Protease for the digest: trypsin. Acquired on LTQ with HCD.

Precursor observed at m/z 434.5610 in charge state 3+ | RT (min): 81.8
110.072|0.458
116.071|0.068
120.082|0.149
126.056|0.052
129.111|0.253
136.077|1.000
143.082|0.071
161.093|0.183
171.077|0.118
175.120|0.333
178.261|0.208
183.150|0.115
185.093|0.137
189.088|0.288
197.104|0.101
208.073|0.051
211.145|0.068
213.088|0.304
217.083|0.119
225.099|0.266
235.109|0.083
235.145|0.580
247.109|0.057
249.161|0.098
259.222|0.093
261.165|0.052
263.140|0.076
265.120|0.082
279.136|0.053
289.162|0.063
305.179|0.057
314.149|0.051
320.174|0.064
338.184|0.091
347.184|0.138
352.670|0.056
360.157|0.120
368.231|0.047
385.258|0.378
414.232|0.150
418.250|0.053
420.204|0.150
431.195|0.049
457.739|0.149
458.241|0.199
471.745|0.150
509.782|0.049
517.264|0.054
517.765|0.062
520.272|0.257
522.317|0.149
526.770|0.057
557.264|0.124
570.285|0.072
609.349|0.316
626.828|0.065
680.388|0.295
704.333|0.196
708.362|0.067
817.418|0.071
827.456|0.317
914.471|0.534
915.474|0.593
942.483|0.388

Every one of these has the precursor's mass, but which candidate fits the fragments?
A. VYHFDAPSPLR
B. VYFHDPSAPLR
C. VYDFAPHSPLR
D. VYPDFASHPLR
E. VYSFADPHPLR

Answer: D

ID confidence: very strong, 99%
Peaks accounted for: immonium Y (136.08), a2 (235.15), immonium H (110.07), y8 (942.48), y3 (385.26), y1 (175.12), y7 (827.46), y5 (609.35), int PD (213.09), y6 (680.39), int SH (225.10), y9(2+) (520.27), y7(2+) (414.23), y8(2+) (471.75), immonium F (120.08), y4 (522.32), y9(3+) (347.18), int PD-CO (185.09), int PDF (360.16), int PL-CO (183.15), int SH-CO (197.10), b2 (263.14), int PL (211.15), y5(2+) (305.18), int PDFA (431.20), y3-NH3 (368.23)